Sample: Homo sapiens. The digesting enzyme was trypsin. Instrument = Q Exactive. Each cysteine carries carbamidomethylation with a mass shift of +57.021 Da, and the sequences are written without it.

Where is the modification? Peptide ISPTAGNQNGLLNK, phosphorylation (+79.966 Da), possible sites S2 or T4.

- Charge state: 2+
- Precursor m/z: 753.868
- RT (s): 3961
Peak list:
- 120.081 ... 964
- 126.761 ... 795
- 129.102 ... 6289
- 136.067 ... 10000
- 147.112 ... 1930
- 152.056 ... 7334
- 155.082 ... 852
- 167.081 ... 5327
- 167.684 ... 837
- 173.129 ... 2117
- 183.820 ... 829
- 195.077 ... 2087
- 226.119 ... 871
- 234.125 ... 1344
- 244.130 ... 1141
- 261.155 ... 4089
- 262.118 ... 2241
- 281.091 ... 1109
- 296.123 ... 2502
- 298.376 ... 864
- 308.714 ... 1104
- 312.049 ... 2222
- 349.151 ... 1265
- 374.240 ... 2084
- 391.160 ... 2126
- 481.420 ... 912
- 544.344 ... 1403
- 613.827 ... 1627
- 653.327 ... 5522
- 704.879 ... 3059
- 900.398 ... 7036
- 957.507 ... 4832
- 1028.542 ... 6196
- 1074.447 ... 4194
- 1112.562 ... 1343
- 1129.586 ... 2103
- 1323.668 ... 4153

Site: S2. Peptide: IS(ph)PTAGNQNGLLNK. Compatible with b2+ at 281.091, y12++ at 613.827 and y11+ at 1129.586: S2. Not compatible: T4.

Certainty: very high
Matched peaks:
- 129.102: y1-H2O+
- 147.112: y1+
- 244.130: y2-NH3+
- 261.155: y2+
- 281.091: b2+
- 374.240: y3+
- 544.344: y5+
- 613.827: y12++
- 704.879: precursor-H3PO4++
- 957.507: y9+
- 1028.542: y10+
- 1112.562: y11-NH3+
- 1129.586: y11+